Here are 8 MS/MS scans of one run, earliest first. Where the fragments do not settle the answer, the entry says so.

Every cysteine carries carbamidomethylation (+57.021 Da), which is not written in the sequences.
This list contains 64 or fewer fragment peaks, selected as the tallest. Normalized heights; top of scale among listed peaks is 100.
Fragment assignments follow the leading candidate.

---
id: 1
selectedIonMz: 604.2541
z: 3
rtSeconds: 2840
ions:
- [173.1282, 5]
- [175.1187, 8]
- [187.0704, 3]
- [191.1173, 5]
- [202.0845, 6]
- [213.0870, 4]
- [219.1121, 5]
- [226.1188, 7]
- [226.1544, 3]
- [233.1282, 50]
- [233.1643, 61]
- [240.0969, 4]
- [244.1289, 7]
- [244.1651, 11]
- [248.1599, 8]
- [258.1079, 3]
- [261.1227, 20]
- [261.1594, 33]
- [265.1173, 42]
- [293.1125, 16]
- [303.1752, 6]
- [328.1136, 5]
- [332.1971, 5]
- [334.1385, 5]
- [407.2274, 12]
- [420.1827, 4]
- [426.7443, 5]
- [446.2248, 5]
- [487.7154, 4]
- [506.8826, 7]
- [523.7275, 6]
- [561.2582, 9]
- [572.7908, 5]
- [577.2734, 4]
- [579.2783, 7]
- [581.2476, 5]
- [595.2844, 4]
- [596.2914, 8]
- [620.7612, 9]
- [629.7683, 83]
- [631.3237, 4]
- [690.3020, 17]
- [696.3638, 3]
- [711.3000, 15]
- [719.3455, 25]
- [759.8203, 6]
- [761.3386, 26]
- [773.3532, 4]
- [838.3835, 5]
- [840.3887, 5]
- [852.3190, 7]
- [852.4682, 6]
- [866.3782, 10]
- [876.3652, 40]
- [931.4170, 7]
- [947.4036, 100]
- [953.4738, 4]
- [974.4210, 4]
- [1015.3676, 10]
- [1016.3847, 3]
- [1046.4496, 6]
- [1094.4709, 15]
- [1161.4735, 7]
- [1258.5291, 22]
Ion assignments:
ion	m/z
y2 +PK	244.1651
y3 +Y	407.2274
y5 +GD	579.2783
y7 +GH	773.3532
y9 +GT	931.4170
y10 +D	1046.4496
y10++	523.7275
y11 +D	1161.4735
y11++	581.2476
y12 +P	1258.5291
y12++	629.7683
y13++ +Y	711.3000
y14++ +P	759.8203
y14+++	506.8826
b2 +YE	293.1125
y2-H2O	226.1544
y5-H2O	561.2582
y12-H2O++	620.7612
a2	265.1173
int PDD	328.1136
Candidate sequences: {"YEPYPDDGTGHGDYPK": "99%"}
Bond coverage: 10 of 15
Source protein: NADH dehydrogenase [ubiquinone] 1 beta subcomplex subunit 8, mitochondrial (Ndufb8, A0A8C2LC04)
Protein's organism: Cricetulus griseus
Stretches of unproven order: Y1-E2, G8-T9, G10-H11, G12-D13, P15-K16

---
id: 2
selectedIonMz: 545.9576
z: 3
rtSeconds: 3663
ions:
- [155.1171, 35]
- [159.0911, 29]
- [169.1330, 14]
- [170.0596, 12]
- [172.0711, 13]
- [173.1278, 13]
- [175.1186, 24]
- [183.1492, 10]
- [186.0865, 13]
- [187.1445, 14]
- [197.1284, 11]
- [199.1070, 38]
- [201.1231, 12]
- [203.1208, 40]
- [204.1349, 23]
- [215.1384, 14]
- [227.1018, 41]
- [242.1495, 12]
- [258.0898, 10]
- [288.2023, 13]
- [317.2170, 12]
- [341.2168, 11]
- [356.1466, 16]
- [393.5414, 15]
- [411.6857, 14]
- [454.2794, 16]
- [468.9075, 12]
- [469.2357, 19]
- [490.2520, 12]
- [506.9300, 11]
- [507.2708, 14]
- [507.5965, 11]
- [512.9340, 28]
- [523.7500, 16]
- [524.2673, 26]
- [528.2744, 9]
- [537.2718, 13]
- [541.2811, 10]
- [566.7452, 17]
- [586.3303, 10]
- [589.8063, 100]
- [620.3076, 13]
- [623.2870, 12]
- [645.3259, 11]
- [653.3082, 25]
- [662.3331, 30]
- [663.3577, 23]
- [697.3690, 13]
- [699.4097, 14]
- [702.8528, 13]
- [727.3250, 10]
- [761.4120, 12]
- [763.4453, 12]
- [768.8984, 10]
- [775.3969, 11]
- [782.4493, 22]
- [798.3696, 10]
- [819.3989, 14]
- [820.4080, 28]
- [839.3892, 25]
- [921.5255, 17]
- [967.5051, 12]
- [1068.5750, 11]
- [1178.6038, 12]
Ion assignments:
ion	m/z
y2 +GK	204.1349
y3 +L	317.2170
y4 +H	454.2794
y7 +TNI	782.4493
y10 +TGQ	1068.5750
y14++	768.8984
y14+++	512.9340
b2 +VP	197.1284
a2	169.1330
Candidate sequences: {"VPEELTGQTNIHLGK": "90%"}
Bond coverage: 7 of 14
Source protein: Calpain-2 catalytic subunit (Capn2, A0A9J7GZ09)
Protein's organism: Cricetulus griseus
Stretches of unproven order: E3-L5, T6-Q8, T9-I11, G14-K15

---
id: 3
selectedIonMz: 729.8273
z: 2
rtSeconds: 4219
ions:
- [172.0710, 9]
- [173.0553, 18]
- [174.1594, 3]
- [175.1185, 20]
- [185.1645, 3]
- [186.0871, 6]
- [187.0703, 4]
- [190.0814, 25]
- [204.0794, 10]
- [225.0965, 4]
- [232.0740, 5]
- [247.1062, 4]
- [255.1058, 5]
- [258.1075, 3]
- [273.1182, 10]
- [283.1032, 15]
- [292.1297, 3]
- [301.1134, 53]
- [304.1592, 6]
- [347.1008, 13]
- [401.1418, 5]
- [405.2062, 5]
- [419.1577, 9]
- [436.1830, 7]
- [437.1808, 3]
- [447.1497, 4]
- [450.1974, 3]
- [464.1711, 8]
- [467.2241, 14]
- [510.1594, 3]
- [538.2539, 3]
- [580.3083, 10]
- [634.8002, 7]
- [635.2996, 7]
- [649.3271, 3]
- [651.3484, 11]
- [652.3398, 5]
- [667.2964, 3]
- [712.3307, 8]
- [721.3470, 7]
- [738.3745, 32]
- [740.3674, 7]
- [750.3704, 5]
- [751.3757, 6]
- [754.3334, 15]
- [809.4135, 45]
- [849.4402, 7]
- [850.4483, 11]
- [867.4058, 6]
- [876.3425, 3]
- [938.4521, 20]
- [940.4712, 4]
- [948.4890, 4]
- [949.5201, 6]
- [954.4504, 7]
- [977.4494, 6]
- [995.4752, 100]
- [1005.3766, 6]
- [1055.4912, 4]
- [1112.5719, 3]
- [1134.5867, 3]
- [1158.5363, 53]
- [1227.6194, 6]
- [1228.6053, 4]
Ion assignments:
ion	m/z
y1 +R	175.1185
y2 +E	304.1592
y3 +Y	467.2241
y4 +L	580.3083
y5 +A	651.3484
y6 +S	738.3745
y7 +A	809.4135
y7++	405.2062
y8 +E	938.4521
y9 +G	995.4752
y10 +Y	1158.5363
b2 +N[+0.9840]G	173.0553
b3 +Q	301.1134
b4 +Y	464.1711
y3-NH3	450.1974
y6-NH3	721.3470
y11-H2O++	634.8002
b3-H2O	283.1032
b4-NH3	447.1497
a3	273.1182
a4	436.1830
int GQ	186.0871
int GE	187.0703
int GEA	258.1075
int QY	292.1297
y11-H2O++ isotope	635.2996
Candidate sequences: {"N[+0.9840]GQYGEASALYER": "95%"}
Bond coverage: 11 of 12
Source protein: Mitochondrial import receptor subunit TOM34 (Tomm34, A0A3L7HDR5)
Protein's organism: Cricetulus griseus
Stretches of unproven order: N1-G2

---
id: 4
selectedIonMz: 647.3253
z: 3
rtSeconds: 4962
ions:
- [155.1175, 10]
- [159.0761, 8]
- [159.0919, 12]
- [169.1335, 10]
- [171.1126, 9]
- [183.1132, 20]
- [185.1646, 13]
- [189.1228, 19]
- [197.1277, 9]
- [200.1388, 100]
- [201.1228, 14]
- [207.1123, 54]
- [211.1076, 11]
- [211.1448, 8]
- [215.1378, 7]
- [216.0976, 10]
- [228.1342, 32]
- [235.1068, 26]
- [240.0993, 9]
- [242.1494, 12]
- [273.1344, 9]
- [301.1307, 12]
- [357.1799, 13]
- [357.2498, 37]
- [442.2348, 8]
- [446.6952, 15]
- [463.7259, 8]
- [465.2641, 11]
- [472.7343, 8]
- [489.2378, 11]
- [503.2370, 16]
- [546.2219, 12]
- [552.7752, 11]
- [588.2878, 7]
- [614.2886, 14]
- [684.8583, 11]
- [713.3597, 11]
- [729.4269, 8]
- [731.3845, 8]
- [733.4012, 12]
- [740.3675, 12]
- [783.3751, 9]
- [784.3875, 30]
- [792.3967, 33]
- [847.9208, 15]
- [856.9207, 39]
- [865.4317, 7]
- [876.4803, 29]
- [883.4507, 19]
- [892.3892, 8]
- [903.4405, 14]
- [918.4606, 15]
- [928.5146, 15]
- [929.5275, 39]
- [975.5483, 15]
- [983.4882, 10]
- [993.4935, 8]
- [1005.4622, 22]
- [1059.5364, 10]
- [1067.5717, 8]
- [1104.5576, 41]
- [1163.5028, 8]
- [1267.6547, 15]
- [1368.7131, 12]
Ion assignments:
ion	m/z
y3 +PIK	357.2498
y6 +EKD	729.4269
y7 +F	876.4803
y8 +V	975.5483
y10 +YE	1267.6547
y11 +T	1368.7131
y11++	684.8583
y13++ +SQ	792.3967
y14++ +E	856.9207
b2 +NL	228.1342
b3 +E	357.1799
y12-NH3++	740.3675
y14-H2O++	847.9208
b2-NH3	211.1076
a2	200.1388
Candidate sequences: {"NLESQTYEVFEKDPIK": "99%"}
Bond coverage: 8 of 15
Stretches of unproven order: N1-L2, S4-Q5, Y7-E8, E11-D13, P14-K16

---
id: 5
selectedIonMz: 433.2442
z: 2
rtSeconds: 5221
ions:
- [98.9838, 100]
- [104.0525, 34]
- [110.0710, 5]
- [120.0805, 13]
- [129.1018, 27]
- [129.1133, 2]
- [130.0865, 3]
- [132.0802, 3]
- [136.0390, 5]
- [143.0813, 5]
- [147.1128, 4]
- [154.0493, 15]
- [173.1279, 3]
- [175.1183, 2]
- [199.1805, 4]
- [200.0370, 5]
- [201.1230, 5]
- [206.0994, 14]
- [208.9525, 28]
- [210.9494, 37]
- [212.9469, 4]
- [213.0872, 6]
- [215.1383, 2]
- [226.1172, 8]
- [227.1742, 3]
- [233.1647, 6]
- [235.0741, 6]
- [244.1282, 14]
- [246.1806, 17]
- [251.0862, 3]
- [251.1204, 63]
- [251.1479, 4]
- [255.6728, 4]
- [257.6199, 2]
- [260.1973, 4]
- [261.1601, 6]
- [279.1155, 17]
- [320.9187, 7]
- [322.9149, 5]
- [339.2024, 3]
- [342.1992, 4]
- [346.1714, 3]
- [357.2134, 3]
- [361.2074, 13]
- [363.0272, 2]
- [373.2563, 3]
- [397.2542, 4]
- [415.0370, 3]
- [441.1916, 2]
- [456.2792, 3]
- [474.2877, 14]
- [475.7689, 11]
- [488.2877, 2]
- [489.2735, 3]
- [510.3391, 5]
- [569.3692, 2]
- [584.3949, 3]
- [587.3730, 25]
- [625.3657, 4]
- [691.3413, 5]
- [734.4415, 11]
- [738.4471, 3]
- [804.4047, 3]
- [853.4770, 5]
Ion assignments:
ion	m/z
y2 +KV	246.1806
y3 +D	361.2074
y4 +L	474.2877
y5 +I	587.3730
y6 +F	734.4415
b2 +MF	279.1155
y4-H2O	456.2792
y5-H2O	569.3692
a2	251.1204
int ILD	342.1992
int LDK	357.2134
imm(M)	104.0525
imm(F)	120.0805
Candidate sequences: {"MFILDKV": "98%"}
Bond coverage: 5 of 6
Stretches of unproven order: K6-V7

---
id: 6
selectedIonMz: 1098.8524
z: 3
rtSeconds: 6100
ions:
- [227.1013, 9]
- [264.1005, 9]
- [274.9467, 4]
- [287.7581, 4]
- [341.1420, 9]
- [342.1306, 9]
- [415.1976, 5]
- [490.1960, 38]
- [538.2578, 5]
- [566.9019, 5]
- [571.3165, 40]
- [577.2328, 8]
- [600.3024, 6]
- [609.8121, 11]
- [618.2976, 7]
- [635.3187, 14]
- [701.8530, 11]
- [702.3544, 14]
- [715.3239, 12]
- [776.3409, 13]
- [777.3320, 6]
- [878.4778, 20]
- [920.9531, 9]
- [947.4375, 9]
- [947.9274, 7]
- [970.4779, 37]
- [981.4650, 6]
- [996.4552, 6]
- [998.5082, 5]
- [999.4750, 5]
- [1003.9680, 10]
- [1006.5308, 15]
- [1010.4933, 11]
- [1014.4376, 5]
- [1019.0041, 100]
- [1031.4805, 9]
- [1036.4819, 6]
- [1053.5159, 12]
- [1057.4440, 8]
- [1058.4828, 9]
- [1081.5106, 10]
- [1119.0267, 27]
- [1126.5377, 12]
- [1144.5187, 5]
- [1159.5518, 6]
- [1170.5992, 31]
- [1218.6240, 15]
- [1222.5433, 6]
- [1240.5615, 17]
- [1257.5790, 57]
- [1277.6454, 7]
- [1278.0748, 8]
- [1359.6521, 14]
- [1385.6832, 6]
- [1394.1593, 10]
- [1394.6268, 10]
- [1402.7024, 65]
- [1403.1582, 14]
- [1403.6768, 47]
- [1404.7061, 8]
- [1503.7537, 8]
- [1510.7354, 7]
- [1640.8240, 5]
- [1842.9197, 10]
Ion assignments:
ion	m/z
y8	878.4778
y9 +Q	1006.5308
y11 +PD	1218.6240
y11++	609.8121
y13 +PS	1402.7024
y13++	701.8530
y14 +T	1503.7537
y17 +PNQ	1842.9197
y18++ +P	970.4779
y19++ +P	1019.0041
b5	600.3024
b6 +D	715.3239
b10	1126.5377
b11 +M	1257.5790
b21++	1144.5187
y13-NH3	1385.6832
y19-NH3++	1010.4933
b2-NH3	227.1013
b11-NH3	1240.5615
int PPPNQT	635.3187
y13++ isotope	702.3544
Candidate sequences: {"DKENLDPSNLMPPPNQTPSPDQPFALSTSR as its M+1 isotope": "85%", "none of these": "15%"}
Bond coverage: 11 of 29
Source protein: Holocytochrome c-type synthase (LOC100763541, G3IDF9)
Protein's organism: Cricetulus griseus
Stretches of unproven order: D1-L5, P7-L10, P14-Q16, P18-S19, P20-D21, P23-R30

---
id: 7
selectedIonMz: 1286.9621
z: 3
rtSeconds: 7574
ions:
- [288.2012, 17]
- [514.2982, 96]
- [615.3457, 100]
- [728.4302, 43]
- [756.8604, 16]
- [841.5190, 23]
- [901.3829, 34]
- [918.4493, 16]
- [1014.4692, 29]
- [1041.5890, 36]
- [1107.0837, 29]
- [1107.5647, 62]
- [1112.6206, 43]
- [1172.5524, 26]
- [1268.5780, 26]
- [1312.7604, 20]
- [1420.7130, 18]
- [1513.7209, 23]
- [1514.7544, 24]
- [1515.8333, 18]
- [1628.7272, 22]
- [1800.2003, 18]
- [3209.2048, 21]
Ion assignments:
ion	m/z
y2 +IR	288.2012
y4 +PE	514.2982
y5 +T	615.3457
y6 +I	728.4302
y7 +I	841.5190
y9 +AE	1041.5890
y10 +A	1112.6206
y12 +SL	1312.7604
y21++	1107.0837
b8	901.3829
b9 +L	1014.4692
b14	1514.7544
b15-NH3	1628.7272
Candidate sequences: {"CVQAQEGQLTTQGLMPLGSQESSDSLAAEIITPEIR as its M+1 isotope": "70%", "CVQAQEGQLTTQGLMPLGSQ[+0.9840]ESSDSLAAEIITPEIR": "15%", "none of these": "15%"}
The extra dalton could be deamidation or an isotope peak.

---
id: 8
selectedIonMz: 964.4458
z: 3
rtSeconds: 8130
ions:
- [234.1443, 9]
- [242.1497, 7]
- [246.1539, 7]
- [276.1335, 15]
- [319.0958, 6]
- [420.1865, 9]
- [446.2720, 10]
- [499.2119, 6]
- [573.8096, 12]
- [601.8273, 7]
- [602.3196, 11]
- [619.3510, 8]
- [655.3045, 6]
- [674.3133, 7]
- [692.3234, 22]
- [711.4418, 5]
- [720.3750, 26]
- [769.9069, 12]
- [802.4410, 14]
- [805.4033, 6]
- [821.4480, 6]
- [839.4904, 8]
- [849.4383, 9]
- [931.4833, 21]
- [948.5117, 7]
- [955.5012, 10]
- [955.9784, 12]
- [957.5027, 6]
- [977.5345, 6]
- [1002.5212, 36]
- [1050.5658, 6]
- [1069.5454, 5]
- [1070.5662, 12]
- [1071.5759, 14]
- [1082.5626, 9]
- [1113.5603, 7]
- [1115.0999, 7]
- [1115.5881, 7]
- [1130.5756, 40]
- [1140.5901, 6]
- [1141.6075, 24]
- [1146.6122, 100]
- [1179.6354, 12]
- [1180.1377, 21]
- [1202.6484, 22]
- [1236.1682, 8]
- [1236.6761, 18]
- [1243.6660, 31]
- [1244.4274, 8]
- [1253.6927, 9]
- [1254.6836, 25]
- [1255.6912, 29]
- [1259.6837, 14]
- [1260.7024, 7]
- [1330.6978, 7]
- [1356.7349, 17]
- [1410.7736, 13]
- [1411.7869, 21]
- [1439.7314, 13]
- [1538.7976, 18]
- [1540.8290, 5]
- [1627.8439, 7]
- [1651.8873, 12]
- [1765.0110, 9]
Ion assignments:
ion	m/z
y2 +AR	246.1539
y5 +PYL	619.3510
y7 +ET	849.4383
y8 +V	948.5117
y10 +PT	1146.6122
y10++	573.8096
y11 +I	1259.6837
b10	1244.4274
y5-NH3	602.3196
y8-NH3	931.4833
y18-NH3++	1082.5626
Candidate sequences: {"ASS[+79.9663]PCQEFEQFQIIPTVETPYLAR": "65%", "AS[+79.9663]SPCQEFEQFQIIPTVETPYLAR": "20%", "none of these": "15%"}
Localization is not certain.

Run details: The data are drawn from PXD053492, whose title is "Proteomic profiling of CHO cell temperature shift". Biological source: Cricetulus griseus. Cells were lysed in RIPA buffer with sonication, then digested with trypsin by semi-automated SP3. Peptides were separated by nano C18 reversed-phase LC with a 150 min gradient and analysed by Orbitrap DDA (top 20 HCD) in positive mode. Sample details: strain: CHO-K1 (monoclonal antibody producing); material: cells; medium: SFM-II; treatment: temperature shift to 31 °C. The proteins were cleaved with trypsin. The spectra come from Orbitrap Eclipse, and fragmentation was by HCD.